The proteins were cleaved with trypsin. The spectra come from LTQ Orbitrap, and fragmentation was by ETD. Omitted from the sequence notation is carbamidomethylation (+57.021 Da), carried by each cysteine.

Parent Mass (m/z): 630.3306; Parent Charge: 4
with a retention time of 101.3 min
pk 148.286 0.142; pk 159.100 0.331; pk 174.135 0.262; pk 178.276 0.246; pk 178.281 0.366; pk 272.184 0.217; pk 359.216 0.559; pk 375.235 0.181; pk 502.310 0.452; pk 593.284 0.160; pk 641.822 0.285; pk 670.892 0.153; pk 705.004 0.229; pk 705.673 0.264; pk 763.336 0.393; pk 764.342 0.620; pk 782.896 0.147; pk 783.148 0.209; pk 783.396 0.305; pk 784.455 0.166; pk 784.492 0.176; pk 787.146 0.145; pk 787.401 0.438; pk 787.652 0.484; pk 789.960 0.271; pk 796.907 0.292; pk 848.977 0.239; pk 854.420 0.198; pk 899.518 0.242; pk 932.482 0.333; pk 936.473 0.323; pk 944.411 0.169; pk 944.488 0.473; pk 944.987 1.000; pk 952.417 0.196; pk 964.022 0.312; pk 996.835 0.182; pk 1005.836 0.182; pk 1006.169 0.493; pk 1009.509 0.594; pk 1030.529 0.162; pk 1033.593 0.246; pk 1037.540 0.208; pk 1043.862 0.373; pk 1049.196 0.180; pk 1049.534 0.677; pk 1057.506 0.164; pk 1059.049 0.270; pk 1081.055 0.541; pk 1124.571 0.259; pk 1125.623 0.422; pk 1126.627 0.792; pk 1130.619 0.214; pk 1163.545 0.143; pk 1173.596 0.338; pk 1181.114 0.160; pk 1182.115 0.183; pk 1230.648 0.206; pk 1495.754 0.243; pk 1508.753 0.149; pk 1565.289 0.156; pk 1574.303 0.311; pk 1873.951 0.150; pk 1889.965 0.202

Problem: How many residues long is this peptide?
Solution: It has 21 residues.

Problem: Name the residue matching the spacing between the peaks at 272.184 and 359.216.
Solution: The interval measures 87.032 and matches serine (S), residue mass 87.032.

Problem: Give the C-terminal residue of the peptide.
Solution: Arginine [R].

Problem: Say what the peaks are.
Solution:
375.24	y3
159.10	z1
272.18	z2
359.22	z3
593.28	z5
952.42	z8
1009.51	z17^2
1173.60	z20^2
174.14	c1
502.31	c4
670.89	c11^2
784.46	c13^2
848.98	c14^2
964.02	c16^2
1037.54	c17^2
1081.06	c18^2
1124.57	c19^2
1181.11	c20^2

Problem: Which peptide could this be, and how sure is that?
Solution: RTVQNVLDLRQNLEETM[Oxidation]SSLR
Reliability: 99%
Alternatives: nothing close